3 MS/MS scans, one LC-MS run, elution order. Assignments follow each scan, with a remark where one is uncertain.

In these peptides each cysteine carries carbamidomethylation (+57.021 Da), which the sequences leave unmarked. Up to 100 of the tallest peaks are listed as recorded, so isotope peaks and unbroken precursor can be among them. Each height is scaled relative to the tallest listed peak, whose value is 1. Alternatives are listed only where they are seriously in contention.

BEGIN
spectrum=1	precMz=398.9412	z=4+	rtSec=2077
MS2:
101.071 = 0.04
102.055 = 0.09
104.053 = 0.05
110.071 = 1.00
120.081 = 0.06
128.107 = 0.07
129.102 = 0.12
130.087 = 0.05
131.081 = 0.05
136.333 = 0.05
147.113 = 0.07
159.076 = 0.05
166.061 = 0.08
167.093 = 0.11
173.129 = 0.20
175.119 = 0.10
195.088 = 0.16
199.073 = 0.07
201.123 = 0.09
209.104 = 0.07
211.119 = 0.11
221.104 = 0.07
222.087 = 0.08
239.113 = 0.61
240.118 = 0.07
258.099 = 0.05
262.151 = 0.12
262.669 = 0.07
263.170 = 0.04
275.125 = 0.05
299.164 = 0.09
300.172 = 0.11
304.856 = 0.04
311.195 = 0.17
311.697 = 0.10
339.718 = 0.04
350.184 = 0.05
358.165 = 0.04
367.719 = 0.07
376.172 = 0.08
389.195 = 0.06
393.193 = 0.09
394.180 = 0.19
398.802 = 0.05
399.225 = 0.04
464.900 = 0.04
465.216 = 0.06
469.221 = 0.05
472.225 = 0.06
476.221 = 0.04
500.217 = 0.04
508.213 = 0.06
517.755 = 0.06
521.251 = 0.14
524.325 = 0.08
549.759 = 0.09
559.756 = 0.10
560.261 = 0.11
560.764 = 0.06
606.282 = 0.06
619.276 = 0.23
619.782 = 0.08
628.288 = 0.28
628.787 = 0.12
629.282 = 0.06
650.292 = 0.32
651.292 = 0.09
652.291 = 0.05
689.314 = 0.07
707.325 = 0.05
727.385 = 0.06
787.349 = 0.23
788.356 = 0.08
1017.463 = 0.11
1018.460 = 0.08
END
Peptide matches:
1. VTHHTMVHEQMSR [99%]
Modified residues: none
Bond coverage: 11 of 12
Order not fixed by the main ion series: V1-T2
Assignments:
y_1 175.119
y_2 262.151
y_3 393.193
y_4 521.251
y_5 650.292
y_6 787.349
y_6(2+) 394.180
y_8 1017.463
y_9(2+) 559.756
y_10(2+) 628.288
b_2 201.123
b_6 707.325
b_8(2+) 472.225
b_9(3+) 358.165
y_10-H2O(2+) 619.276
b_6-H2O 689.314
a_2 173.129
int TH-CO 211.119
int TH-H2O 221.104
int TH 239.113
int HH 275.125
int THH 376.172
int HTMV 469.221
imm Q 101.071
imm E 102.055
imm M 104.053
imm H 110.071
int TH+i 240.118
y_9(2+)+i 560.261
y_9(2+)+2i 560.764
y_10-H2O(2+)+i 619.782
y_10(2+)+i 628.787
y_5+i 651.292
y_5+2i 652.291
y_6+i 788.356
y_8+i 1018.460

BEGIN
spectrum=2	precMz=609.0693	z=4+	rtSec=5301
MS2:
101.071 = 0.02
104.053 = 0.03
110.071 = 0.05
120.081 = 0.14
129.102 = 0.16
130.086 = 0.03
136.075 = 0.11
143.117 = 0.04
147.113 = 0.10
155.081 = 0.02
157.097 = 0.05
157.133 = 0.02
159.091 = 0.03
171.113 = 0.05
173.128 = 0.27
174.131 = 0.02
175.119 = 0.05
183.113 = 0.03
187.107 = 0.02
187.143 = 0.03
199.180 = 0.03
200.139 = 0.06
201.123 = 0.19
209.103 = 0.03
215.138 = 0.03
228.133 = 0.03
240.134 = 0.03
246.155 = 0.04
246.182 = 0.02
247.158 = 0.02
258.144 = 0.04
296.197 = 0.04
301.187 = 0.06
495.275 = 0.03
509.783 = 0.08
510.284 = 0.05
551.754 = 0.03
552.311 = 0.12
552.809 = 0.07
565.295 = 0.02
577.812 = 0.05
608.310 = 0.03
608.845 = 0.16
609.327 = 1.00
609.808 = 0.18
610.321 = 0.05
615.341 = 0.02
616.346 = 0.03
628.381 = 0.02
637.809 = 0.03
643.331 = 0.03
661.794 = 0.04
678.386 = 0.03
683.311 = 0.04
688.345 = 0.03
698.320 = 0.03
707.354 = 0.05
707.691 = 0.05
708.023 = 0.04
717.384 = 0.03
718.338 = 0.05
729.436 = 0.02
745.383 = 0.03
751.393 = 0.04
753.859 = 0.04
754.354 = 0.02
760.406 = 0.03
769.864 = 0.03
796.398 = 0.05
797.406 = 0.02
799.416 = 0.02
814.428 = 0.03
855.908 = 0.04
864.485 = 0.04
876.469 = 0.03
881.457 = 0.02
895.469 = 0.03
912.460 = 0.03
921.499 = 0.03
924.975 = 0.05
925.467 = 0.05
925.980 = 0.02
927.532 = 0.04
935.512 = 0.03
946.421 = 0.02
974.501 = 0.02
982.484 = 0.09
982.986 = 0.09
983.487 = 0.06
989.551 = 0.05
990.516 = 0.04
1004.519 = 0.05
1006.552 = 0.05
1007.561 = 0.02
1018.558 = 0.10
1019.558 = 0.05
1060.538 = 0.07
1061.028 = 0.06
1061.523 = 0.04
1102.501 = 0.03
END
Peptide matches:
1. LSIGVDSNQNHLHPGSVLTSMVK [99%]
Modified residues: none
Bond coverage: 14 of 22
Order not fixed by the main ion series: L1-S2, N8-Q9, N10-H13, S16-V17, T19-M21
Assignments:
y_1 147.113
y_2 246.182
y_5 565.295
y_6 678.386
y_8 864.485
y_9 921.499
y_10 1018.558
y_10(2+) 509.783
y_14(2+) 760.406
y_16(2+) 881.457
y_17(2+) 924.975
y_18(2+) 982.484
y_19(3+) 688.345
y_20(2+) 1060.538
y_20(3+) 707.354
b_2 201.123
y_1-H2O 129.102
y_1-NH3 130.086
y_14-H2O(2+) 751.393
b_2-H2O 183.113
b_3-H2O 296.197
a_2 173.128
int SIG-H2O 240.134
int SIG 258.144
imm Q 101.071
imm M 104.053
imm H 110.071
a_2+i 174.131
y_10(2+)+i 510.284
y_20(3+)+i 707.691
y_20(3+)+2i 708.023
y_18(2+)+i 982.986
y_18(2+)+2i 983.487
y_10+i 1019.558

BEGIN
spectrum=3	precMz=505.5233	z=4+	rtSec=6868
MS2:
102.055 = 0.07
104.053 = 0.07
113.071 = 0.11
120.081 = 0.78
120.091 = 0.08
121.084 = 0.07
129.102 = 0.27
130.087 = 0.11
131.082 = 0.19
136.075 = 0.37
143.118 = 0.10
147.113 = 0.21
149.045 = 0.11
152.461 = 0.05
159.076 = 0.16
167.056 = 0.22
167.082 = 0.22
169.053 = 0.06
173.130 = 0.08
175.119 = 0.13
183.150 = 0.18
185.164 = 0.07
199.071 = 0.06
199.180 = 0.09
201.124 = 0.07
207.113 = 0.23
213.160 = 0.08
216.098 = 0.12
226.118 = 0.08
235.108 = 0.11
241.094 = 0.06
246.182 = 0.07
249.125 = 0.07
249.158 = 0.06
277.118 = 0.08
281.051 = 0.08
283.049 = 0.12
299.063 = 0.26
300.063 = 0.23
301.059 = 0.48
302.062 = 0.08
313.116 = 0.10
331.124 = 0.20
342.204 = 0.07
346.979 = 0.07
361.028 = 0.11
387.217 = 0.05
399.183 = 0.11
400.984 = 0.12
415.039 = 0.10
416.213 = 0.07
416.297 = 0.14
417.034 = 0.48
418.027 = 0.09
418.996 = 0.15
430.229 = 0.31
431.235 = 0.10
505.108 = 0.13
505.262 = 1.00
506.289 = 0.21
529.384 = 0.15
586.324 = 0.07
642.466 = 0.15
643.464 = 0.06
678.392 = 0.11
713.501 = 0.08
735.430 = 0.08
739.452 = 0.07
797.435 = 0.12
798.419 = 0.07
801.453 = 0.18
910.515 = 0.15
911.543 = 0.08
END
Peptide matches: no peptide assigned

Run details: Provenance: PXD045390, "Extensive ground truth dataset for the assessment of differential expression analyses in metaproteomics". The sample was digested using trypsin. Fragmentation was carried out by HCD, with Orbitrap Exploris 480 as the instrument.